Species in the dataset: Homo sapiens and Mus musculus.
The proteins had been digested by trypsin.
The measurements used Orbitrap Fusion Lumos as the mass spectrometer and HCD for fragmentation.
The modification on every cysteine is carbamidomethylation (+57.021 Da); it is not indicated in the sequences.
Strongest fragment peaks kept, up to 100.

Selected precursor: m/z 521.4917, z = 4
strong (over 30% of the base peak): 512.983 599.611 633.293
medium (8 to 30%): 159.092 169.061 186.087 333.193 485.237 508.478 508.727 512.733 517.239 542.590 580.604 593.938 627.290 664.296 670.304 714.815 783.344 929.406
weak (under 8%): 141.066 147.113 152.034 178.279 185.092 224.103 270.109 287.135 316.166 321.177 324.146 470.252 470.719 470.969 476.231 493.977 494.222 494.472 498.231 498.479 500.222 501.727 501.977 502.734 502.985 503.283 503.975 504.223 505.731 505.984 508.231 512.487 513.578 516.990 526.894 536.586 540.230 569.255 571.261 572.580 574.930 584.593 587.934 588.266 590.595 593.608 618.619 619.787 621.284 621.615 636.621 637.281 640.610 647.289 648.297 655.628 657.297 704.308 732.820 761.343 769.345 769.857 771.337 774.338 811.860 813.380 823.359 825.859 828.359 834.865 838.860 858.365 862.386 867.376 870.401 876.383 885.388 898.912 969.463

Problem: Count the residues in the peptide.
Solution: The peptide has 20 residues.

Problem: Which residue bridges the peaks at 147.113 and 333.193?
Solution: Peak-to-peak difference 186.080; matches tryptophan (W), residue mass 186.079.

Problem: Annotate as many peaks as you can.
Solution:
  633.29 y18 3+
  599.61 y17 3+
  485.24 y8 2+
  186.09 b2
  169.06 b2-NH3
  542.59 y15 3+
  159.09 imm. W
  517.24 parent-NH3 4+
  333.19 y2
  580.60 y16 3+
  470.25 y3
  516.99 parent-H2O 4+
  147.11 y1
  513.58 y14 3+
  828.36 b9-NH3
  476.23 y8-H2O 2+
  648.30 y12 2+
  287.14 b3
  870.40 y16 2+
  898.91 y17 2+
  867.38 b18-NH3 2+
  813.38 y15 2+
  270.11 b3-NH3
  619.79 y11 2+
  771.34 b8-NH3
  571.26 y10 2+
  316.17 y2-NH3
  969.46 y8
  324.15 internal HW

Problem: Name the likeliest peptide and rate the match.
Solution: GQTGNSSRGPGDGGNRDHWK
Chance of being right: 0.99

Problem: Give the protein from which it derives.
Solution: Eukaryotic translation initiation factor 4B (EIF4B, P23588, Homo sapiens), residues 538 to 557.